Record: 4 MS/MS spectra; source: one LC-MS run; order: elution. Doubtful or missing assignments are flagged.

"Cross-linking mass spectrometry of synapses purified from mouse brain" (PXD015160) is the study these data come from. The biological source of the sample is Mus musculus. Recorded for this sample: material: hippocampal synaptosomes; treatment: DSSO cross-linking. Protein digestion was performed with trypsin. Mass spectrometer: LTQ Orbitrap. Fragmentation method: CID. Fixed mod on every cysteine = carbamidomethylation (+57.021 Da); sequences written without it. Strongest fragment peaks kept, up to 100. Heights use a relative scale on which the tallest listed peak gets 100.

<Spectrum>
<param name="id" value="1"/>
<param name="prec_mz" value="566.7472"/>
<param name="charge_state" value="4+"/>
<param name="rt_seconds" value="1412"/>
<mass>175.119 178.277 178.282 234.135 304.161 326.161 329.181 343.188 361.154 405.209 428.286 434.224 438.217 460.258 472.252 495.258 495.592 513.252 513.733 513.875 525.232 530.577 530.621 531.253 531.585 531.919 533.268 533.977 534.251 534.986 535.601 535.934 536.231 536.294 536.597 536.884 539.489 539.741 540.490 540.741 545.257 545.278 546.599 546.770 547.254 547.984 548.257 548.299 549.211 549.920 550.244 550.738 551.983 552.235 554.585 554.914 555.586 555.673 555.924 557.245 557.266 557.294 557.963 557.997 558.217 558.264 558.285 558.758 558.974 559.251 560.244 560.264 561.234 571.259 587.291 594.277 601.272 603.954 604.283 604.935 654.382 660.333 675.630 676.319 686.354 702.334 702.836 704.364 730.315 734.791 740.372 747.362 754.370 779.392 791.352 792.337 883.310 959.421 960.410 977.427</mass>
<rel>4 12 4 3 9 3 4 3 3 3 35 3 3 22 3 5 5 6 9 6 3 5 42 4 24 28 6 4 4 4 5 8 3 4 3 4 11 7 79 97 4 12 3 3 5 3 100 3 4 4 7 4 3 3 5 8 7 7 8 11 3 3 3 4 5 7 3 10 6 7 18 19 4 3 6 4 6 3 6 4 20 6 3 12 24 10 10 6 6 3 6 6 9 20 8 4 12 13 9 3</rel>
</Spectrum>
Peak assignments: no assignments
Candidate sequences: none found
Observed mass: 2262.960 Da

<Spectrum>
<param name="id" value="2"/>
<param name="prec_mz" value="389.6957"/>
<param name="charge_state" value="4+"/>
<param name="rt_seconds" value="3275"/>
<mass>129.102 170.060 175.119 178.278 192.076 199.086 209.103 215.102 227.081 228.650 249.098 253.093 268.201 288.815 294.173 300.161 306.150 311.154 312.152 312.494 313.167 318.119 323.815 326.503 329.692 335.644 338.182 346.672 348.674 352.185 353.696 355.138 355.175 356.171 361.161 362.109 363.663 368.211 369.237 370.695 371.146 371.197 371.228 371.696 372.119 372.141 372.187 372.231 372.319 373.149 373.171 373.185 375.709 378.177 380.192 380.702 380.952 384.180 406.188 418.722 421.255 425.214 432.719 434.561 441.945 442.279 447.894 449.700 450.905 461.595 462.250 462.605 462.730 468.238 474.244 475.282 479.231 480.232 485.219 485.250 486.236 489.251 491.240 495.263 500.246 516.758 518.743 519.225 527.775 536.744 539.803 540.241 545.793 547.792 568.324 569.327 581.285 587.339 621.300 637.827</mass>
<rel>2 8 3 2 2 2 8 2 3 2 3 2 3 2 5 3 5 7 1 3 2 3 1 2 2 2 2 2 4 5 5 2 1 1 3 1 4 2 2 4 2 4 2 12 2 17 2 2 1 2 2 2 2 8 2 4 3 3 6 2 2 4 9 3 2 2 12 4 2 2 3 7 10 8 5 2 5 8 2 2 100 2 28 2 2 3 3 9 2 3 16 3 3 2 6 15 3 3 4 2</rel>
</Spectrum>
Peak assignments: no assignments
Candidate sequences: no peptide assigned
Observed mass: 1554.754 Da

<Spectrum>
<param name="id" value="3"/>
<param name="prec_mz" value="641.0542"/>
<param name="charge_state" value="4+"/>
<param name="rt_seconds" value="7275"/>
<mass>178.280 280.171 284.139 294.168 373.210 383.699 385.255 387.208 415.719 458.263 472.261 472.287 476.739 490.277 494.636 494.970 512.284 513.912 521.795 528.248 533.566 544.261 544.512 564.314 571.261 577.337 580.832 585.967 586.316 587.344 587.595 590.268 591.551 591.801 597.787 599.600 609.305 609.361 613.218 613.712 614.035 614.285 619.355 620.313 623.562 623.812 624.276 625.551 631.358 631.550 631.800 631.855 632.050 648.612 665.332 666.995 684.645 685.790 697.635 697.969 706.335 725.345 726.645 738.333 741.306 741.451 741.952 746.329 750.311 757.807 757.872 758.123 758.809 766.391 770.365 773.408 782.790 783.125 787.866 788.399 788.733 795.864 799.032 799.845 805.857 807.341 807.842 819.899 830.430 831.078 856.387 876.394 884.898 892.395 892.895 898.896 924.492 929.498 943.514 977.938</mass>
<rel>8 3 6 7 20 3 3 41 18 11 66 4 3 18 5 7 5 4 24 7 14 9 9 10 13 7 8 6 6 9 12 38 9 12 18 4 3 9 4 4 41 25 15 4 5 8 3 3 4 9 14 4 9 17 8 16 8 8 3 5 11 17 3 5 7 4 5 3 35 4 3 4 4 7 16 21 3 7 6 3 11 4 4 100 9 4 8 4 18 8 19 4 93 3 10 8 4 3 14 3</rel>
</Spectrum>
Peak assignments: no assignments
Candidate sequences: none found
Observed mass: 2560.188 Da

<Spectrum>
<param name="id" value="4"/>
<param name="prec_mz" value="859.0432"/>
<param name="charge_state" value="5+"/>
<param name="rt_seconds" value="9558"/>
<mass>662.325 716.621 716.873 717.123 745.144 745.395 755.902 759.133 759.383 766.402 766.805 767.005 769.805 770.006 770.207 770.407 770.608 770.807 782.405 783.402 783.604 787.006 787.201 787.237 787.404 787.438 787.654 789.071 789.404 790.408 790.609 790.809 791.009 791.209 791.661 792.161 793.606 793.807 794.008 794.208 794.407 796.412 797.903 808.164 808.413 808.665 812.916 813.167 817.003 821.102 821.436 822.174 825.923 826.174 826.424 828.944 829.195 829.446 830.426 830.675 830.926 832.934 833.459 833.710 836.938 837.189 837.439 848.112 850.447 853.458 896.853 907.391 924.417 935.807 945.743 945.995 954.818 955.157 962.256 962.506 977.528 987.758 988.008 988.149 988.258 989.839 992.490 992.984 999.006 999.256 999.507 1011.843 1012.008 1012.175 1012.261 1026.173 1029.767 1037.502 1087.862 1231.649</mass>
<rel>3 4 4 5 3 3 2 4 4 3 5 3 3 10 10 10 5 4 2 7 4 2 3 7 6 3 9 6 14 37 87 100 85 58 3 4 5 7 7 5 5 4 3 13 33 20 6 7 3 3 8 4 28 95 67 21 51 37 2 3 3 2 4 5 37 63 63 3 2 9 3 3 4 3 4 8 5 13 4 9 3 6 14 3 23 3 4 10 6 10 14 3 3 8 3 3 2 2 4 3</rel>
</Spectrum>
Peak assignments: no assignments
Candidate sequences: unassigned
Observed mass: 4290.180 Da